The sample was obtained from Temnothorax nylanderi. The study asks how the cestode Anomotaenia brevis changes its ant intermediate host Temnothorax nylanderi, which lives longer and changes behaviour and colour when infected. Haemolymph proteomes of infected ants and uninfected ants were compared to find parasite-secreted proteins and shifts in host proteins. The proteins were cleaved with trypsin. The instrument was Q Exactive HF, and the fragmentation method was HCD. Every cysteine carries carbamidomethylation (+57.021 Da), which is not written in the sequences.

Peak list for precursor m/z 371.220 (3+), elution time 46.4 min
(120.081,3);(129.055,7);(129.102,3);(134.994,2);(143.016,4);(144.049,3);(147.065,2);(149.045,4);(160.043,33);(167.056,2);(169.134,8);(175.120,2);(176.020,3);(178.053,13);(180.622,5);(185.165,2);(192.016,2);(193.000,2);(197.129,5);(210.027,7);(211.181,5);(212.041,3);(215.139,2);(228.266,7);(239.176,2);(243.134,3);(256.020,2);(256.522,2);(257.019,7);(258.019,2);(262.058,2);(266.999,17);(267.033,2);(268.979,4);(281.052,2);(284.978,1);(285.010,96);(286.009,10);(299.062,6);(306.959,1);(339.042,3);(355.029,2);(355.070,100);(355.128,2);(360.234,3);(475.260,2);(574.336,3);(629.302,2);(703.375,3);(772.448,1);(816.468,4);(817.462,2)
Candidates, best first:
* VPVLEVDGKR | good
Chemical formula: C49H86N14O15
Theoretical neutral mass: 1110.6397 Da
Backbone bonds with an ion: 7 of 9
Marked peaks:
y1 175.120
y3 360.234
y3^2 180.622
y4 475.260
y5 574.336
y6 703.375
y7 816.468
b2 197.129
a2 169.134